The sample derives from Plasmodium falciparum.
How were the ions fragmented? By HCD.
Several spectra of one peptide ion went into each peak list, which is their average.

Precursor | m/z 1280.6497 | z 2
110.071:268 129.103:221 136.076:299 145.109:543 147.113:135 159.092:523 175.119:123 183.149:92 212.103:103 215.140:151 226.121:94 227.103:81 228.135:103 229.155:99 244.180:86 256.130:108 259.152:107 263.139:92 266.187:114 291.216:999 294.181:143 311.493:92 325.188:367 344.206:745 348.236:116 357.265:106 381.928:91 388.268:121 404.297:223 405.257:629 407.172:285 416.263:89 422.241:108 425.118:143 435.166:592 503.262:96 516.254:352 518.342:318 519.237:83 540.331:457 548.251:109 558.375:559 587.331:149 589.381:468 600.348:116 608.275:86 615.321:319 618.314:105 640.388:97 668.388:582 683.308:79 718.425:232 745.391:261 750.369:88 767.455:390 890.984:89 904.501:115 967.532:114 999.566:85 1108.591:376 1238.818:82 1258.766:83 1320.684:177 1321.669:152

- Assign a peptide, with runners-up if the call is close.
  [iTRAQ4plex]-AQPVQVAEGSEPDGFWEALGGK[iTRAQ4plex] (almost certain)

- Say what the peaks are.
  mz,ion
291.22,y(1)+
348.24,y(2)+
405.26,y(3)+
518.34,y(4)+
589.38,y(5)+
718.43,y(6)+
904.50,y(7)+
1108.59,y(9)+
1320.68,y(11)+
344.21,b(2)+
540.33,b(4)+
668.39,b(5)+
767.46,b(6)+
967.53,b(8)+
640.39,a(5)+
226.12,QP internal
227.10,EP internal
228.14,VQ internal
325.19,QPV internal
159.09,imm. W
145.11,whole tag
1321.67,y(11)+ iso1